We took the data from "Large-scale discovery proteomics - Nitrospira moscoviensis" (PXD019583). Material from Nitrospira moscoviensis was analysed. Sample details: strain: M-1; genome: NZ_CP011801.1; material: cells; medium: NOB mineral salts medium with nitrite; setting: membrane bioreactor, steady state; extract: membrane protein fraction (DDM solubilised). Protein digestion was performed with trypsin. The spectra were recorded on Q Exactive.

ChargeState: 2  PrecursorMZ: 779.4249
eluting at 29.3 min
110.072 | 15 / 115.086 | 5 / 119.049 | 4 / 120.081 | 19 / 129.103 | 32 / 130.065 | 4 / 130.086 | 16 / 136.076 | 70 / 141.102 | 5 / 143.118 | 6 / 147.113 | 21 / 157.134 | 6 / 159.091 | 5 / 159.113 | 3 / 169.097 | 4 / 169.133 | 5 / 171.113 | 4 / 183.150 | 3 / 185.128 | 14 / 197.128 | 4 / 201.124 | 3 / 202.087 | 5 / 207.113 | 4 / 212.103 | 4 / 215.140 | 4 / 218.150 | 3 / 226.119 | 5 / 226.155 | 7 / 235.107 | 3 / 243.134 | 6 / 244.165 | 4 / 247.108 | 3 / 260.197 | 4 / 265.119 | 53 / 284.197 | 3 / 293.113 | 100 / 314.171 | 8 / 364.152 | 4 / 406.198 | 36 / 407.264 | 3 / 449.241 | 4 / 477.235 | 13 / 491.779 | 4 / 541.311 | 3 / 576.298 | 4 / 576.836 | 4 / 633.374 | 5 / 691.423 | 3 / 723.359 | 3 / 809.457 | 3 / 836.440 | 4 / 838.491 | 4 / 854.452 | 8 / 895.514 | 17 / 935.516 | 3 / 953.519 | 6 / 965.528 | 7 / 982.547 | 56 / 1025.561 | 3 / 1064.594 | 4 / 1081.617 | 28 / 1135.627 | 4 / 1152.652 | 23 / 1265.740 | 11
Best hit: YELAVSGFQRFIK
How sure: 0.99
Modifications: none; Intensity explained: 82%; Bonds covered: 10 of 12; From protein: Putative Tol-Pal system protein YbgF (NITMOv2_3693, A0A0K2GGJ8); Organism: Nitrospira moscoviensis; Order not fixed by the main ion series: Y1-E2, Q9-R10
Annotated peaks:
293.113,b2
136.076,Imm-Y
982.547,y8
265.119,a2
406.198,b3
129.103,y1-H2O
1081.617,y9
1152.652,y10
147.113,y1
120.081,Imm-F
895.514,y7
130.086,y1-NH3
185.128,internal LA
477.235,b4
1265.740,y11
314.171,internal ELA
965.528,y8-NH3
143.118,internal AV-CO
157.134,internal LA-CO
243.134,internal EL
633.374,y11++
838.491,y6
260.197,y2
215.140,internal EL-CO
576.836,y10++
491.779,y8++
1064.594,y9-NH3
1135.627,y10-NH3
171.113,internal AV
576.298,b5
449.241,a4
407.264,y3
284.197,internal LAV
541.311,y9++
691.423,y5